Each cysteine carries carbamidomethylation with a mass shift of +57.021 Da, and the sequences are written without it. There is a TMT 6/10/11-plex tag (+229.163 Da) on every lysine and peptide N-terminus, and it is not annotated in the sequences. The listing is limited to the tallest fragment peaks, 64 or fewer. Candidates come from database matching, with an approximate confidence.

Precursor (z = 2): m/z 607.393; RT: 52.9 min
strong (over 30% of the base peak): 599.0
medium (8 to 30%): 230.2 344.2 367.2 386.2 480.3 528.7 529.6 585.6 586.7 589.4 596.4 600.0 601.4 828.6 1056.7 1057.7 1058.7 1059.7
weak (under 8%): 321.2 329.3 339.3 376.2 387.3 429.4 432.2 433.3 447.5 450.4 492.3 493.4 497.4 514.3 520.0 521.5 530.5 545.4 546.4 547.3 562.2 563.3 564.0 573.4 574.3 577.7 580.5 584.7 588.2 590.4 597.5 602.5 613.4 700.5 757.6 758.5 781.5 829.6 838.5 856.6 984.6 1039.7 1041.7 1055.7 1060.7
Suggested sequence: RAGVPAGK (confidence 0.99)
Modified residues: only the fixed ones
Elemental formula: C48[13C]8H98N14[15N]2O13
Theoretical neutral mass: 1212.7708 Da
Intensity explained: 22%
Bonds covered: 6 of 7
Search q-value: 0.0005
From protein: D-fructose 1,6-bisphosphatase class 2/sedoheptulose 1,7-bisphosphatase (Synpcc7942_0505, Q31QY2)
Residues: 81-88
Order not shown by the fragments: P5-A6
What each peak is:
376.2 → y1
386.2 → b1
387.3 → b1 isotope
429.4 → a2
433.3 → y2
497.4 → b3-NH3
514.3 → b3
596.4 → b4-NH3
597.5 → b4-NH3 isotope
601.4 → y4
602.5 → y4 isotope
613.4 → b4
700.5 → y5
757.6 → y6
758.5 → y6 isotope
781.5 → b6
828.6 → y7
829.6 → y7 isotope
838.5 → b7

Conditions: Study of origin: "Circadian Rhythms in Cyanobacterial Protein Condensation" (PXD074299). Organism: Synechococcus elongatus PCC 7942 = FACHB-805. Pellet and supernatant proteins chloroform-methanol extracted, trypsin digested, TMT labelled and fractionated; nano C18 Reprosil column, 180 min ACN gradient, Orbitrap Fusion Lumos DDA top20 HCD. Conditions of this sample: strain: PCC 7942; time: dusk; extract: insoluble pellet fraction. The protease here was trypsin. The instrument in this experiment was Orbitrap Fusion Lumos; ions were fragmented by CID. Fragment m/z values are accurate only to about 0.5.